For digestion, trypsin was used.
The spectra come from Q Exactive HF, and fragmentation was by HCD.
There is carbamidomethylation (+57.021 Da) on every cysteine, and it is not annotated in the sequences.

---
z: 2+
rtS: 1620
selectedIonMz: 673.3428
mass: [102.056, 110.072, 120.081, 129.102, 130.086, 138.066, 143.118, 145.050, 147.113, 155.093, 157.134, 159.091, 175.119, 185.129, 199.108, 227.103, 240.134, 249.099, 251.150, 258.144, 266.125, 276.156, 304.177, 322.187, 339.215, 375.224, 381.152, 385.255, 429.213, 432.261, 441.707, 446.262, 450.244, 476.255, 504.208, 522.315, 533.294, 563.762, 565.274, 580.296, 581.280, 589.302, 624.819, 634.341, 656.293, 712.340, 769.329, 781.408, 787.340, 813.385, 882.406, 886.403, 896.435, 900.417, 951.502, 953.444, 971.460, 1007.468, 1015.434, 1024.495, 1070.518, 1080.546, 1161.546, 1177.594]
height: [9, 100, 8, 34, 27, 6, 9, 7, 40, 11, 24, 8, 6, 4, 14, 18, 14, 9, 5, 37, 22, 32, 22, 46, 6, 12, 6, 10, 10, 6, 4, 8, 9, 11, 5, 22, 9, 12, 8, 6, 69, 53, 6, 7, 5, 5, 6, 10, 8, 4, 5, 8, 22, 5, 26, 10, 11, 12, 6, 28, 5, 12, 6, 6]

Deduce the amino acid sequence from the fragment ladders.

For the precursor at m/z 673.3428 in charge state 2+, the neutral mass is 1344.671 Da.

Start at 19.018 (water plus a proton) and follow the y series from the C-terminus:
y1 147.113: +128.095 = K
y2 276.156: +129.043 = E
y3 375.224: +99.068 = V
y4 446.262: +71.038 = A
y5 533.294: +87.032 = S
y6 634.341: +101.047 = T
y7 781.408: +147.067 = F
y8 896.435: +115.027 = D
y9 1024.495: +128.060 = Q
y10 1161.546: +137.051 = H
From the last y ion to the intact peptide (MH+): 184.13 = maybe A + L/I; order not shown

b ions read from the N-terminal end; the starting point is a proton (1.007):
b2 185.129: +184.122 = maybe A + L/I; order not shown
b3 322.187: +137.058 = H
b4 450.244: +128.057 = Q
b5 565.274: +115.030 = D
b6 712.340: +147.066 = F
b7 813.385: +101.045 = T
b8 900.417: +87.032 = S
b9 971.460: +71.043 = A
b10 1070.518: +99.058 = V
From: last b ion; to: whole peptide (MH+ - H2O); difference: 257.15 = maybe E + K, or R + T; order not shown

Partial sequence: (184.122 Da)HQDFTSAVEK.

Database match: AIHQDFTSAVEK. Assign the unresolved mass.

AI accounts for the 184.122 gap (calc. 184.121).
Whole peptide: calculated 1344.667 Da, measured 1344.671.

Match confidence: high, 99%
Peak annotations: 102.06 -> Imm-E | 110.07 -> Imm-H | 120.08 -> Imm-F | 129.10 -> y1-H2O | 130.09 -> y1-NH3 | 147.11 -> y1 | 157.13 -> a2 | 185.13 -> b2 | 251.15 -> int IH | 258.14 -> y2-H2O | 266.13 -> int HQ | 276.16 -> y2 | 304.18 -> b3-H2O | 322.19 -> b3 | 375.22 -> y3 | 381.15 -> int HQD | 441.71 -> b8-H2O++ | 446.26 -> y4 | 450.24 -> b4 | 533.29 -> y5 | 565.27 -> b5 | 581.28 -> y10++ | 634.34 -> y6 | 712.34 -> b6 | 781.41 -> y7 | 813.39 -> b7 | 882.41 -> b8-H2O | 896.44 -> y8 | 900.42 -> b8 | 953.44 -> b9-H2O | 971.46 -> b9 | 1007.47 -> y9-NH3 | 1024.50 -> y9 | 1070.52 -> b10 | 1161.55 -> y10